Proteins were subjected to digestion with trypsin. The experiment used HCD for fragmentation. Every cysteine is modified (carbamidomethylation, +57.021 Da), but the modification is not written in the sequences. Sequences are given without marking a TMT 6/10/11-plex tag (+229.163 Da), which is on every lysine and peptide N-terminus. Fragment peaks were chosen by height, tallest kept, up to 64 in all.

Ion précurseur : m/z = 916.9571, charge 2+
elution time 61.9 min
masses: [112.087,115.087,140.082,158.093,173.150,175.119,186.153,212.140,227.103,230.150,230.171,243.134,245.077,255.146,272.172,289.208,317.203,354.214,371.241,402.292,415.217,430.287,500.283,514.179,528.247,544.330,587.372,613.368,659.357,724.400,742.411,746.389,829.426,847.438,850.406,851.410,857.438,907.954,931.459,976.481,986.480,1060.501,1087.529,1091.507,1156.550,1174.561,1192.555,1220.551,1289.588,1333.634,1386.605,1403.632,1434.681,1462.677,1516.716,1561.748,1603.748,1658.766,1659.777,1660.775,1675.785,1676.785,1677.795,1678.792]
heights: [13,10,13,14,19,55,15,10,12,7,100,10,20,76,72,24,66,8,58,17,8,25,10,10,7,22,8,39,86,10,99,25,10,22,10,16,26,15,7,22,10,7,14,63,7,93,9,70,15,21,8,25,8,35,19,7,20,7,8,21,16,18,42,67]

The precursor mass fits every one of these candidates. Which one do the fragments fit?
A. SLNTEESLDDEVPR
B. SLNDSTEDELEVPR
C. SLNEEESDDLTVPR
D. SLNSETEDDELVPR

SLNDSTEDELEVPR, choice B.

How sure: 99%
Marked peaks: 112.087 [Imm-R-NH3] | 158.093 [y1-NH3] | 175.119 [y1] | 230.171 [intact tag] | 243.134 [internal EL] | 245.077 [internal ED] | 255.146 [y2-NH3] | 272.172 [y2] | 289.208 [a1] | 317.203 [b1] | 354.214 [y3-NH3] | 371.241 [y3] | 402.292 [a2] | 430.287 [b2] | 500.283 [y4] | 544.330 [b3] | 613.368 [y5] | 659.357 [b4] | 724.400 [y6-H2O] | 742.411 [y6] | 746.389 [b5] | 829.426 [b6-H2O] | 847.438 [b6] | 857.438 [y7] | 907.954 [precursor-H2O++] | 976.481 [b7] | 986.480 [y8] | 1087.529 [y9] | 1091.507 [b8] | 1156.550 [y10-H2O] | 1174.561 [y10] | 1192.555 [a9] | 1220.551 [b9] | 1289.588 [y11] | 1333.634 [b10] | 1386.605 [y12-NH3] | 1403.632 [y12] | 1434.681 [a11] | 1462.677 [b11] | 1516.716 [y13] | 1561.748 [b12]